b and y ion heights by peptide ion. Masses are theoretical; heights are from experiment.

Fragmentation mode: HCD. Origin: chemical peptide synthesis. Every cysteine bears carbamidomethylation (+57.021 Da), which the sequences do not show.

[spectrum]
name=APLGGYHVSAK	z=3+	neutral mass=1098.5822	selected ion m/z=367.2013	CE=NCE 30
147.113  0.286 = y1
169.097  0.184 = b2
218.150  0.094 = y2
271.158  0.140 = y5^2
305.182  0.335 = y3
352.690  0.076 = y6^2
381.201  0.144 = y7^2
404.250  0.319 = y4
409.711  1.000 = y8^2
441.727  0.021 = b9^2
466.253  0.512 = y9^2
514.780  0.046 = y10^2
541.309  0.261 = y5
696.346  0.019 = b7
704.373  0.060 = y6
761.394  0.121 = y7
818.416  0.519 = y8
931.500  0.089 = y9

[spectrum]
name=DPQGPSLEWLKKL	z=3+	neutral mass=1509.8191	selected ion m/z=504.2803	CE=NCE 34
132.102  0.190 = y1
213.087  0.320 = b2
251.192  0.042 = y4^2
260.197  0.700 = y2
341.146  0.184 = b3
344.231  0.236 = y5^2
388.292  0.528 = y3
398.167  0.153 = b4
408.753  0.075 = y6^2
465.295  0.153 = y7^2
501.376  0.306 = y4
508.811  0.117 = y8^2
557.337  0.425 = y9^2
582.252  0.168 = b6
585.848  1.000 = y10^2
649.877  0.079 = y11^2
687.455  0.475 = y5
695.336  0.096 = b7
698.403  0.055 = y12^2
816.498  0.297 = y6
824.378  0.064 = b8
929.582  0.099 = y7
1016.614  0.134 = y8
1113.667  0.033 = y9

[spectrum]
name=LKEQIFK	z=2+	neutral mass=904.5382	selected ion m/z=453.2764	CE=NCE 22
147.113  0.110 = y1
242.186  0.188 = b2
294.181  0.099 = y2
371.229  0.032 = b3
396.734  0.437 = y6^2
407.265  0.040 = y3
499.287  0.022 = b4
535.324  0.085 = y4
612.372  0.059 = b5
664.366  1.000 = y5
759.440  0.117 = b6
792.461  0.193 = y6

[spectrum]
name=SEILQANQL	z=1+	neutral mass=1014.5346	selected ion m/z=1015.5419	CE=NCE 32
217.082  0.576 = b2
260.160  0.121 = y2
330.166  1.000 = b3
374.203  0.072 = y3
443.250  0.320 = b4
445.241  0.043 = y4
571.309  0.086 = b5
573.299  0.076 = y5
642.346  0.193 = b6
686.383  0.036 = y6
756.389  0.045 = b7
884.447  0.039 = b8